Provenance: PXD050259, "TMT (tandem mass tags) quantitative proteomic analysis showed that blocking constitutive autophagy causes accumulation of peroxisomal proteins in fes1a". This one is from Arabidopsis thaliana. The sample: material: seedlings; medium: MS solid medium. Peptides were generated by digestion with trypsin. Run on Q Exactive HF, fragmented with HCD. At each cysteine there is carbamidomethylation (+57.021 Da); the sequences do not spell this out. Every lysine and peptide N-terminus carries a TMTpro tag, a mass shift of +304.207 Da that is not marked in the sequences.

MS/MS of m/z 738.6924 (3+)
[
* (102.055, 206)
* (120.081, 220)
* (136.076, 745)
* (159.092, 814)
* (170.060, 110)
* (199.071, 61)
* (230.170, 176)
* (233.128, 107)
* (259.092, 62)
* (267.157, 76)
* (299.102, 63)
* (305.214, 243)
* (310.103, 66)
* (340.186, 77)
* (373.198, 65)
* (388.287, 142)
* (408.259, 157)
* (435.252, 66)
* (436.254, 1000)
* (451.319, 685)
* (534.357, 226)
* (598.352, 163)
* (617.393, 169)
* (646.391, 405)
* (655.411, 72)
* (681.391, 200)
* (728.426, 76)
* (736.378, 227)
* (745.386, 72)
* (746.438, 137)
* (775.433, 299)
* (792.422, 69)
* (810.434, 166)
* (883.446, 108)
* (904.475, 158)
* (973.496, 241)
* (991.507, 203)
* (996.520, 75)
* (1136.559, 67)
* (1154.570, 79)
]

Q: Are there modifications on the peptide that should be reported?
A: Yes. Reportable: oxidation on M10 and oxidation on M11.

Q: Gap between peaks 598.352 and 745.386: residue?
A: With a residue mass of 147.035, methionine (M) with oxidation matches the gap of 147.034.

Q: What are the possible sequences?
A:
#1 MPLEESYWEM(ox)M(ox)K (0.90)

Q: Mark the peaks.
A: 436.254 [b1] | 159.092 [Imm-W] | 136.076 [Imm-Y] | 451.319 [y1] | 646.391 [b3] | 775.433 [b4] | 305.214 [intact tag] | 973.496 [b6-H2O] | 534.357 [y2-CH4SO] | 102.055 [Imm-E] | 991.507 [b6] | 681.391 [y3-CH4SO] | 810.434 [y4-CH4SO] | 598.352 [y2] | 904.475 [b5] | 408.259 [a1] | 1154.570 [b7] | 340.186 [internal PLE] | 745.386 [y3] | 1136.559 [b7-H2O] | 373.198 [y3++] | 259.092 [internal EE]

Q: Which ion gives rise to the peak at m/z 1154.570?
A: The signal at m/z 1154.570 corresponds to b7, namely the first 7 residues (MPLEESY), charge 1+.

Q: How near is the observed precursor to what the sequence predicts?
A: Error -6.8 ppm vs. calculated m/z 738.6974.